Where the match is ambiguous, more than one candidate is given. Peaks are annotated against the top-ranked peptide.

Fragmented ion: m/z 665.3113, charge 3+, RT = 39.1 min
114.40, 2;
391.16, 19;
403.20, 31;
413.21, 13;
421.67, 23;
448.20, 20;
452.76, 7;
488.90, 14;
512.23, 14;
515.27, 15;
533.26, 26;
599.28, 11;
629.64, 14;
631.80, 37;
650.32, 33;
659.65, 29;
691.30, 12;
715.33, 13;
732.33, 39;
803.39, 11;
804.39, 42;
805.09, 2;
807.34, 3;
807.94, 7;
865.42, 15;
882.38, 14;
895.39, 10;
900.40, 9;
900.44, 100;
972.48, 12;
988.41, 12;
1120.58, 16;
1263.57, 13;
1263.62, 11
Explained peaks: b4 391.16, y11(2+) 631.80, prec-NH3(3+) 659.65, b8 732.33, y7 803.39, b9 895.39, y8 900.44
ID: GFDAGANVYQAPPSSLDER (0.90)
Calculated mass: 1992.9177 Da; Mass error: -2.8 ppm; Share of listed intensity explained: 38%; Backbone bonds with an ion: 5 of 18; Species: Chlamydomonas reinhardtii; Measured neutral mass: 1992.912 Da; Order not fixed by the main ion series: G1-A4, G5-V8, Q10-A11, P13-R19

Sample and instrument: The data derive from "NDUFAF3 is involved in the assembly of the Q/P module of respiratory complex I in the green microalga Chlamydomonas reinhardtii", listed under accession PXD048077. Source organism: Chlamydomonas reinhardtii. Recorded for this sample: material: purified mitochondria; extract: immunoprecipitation eluate. The sample was digested using trypsin. These spectra were measured on Q Exactive.